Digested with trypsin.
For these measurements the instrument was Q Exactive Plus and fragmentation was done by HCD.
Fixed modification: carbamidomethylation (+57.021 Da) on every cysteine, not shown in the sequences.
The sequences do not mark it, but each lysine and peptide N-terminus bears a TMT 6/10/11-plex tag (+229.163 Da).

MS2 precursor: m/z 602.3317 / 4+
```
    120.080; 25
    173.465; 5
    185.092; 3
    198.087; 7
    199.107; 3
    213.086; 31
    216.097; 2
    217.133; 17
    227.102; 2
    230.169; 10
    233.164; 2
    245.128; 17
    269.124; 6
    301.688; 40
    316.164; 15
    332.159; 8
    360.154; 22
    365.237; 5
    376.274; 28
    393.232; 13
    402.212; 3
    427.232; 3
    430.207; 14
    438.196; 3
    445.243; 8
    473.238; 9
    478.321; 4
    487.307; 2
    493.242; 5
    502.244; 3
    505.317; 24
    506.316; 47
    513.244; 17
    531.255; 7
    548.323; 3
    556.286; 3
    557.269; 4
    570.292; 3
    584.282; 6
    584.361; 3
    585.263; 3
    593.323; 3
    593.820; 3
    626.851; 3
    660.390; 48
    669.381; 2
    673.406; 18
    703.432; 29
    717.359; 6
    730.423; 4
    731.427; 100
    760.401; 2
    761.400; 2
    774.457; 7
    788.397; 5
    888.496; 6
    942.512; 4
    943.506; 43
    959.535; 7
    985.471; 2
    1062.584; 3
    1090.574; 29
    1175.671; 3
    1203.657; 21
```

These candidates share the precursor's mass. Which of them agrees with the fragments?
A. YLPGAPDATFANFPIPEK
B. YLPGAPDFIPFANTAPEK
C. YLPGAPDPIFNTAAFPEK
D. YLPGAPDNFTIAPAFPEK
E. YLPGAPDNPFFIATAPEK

B, which is YLPGAPDFIPFANTAPEK.

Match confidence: confident, 99%
Fragment assignments:
  731.427 b5
  660.390 b4
  506.316 b2
  943.506 b7
  301.688 y3^2+
  213.086 internal-PD
  703.432 a5
  1090.574 b8
  376.274 y1
  120.080 imm F
  505.317 y2
  360.154 internal-PDF
  1203.657 b9
  673.406 y4
  245.128 internal-PF
  217.133 internal-PF-28
  316.164 internal-PFA
  430.207 internal-PFAN
  393.232 b1
  230.169 intact tag
  473.238 internal-PDFI
  774.457 y5
  959.535 y7
  198.087 internal-NT-18
  531.255 internal-PFANT
  717.359 internal-PDFIPF
  888.496 y6
  365.237 a1
  478.321 a2
  942.512 y7-17
  199.107 internal-PE-28
  593.820 y9-17^2+
  593.323 y9-18^2+
  585.263 internal-PGAPDF
  1062.584 a8
  185.092 internal-PD-28
  438.196 internal-PGAPD
  570.292 internal-PDFIP
  584.361 y3-18
  1175.671 a9
  227.102 internal-PE
  216.097 internal-NT
  487.307 y2-18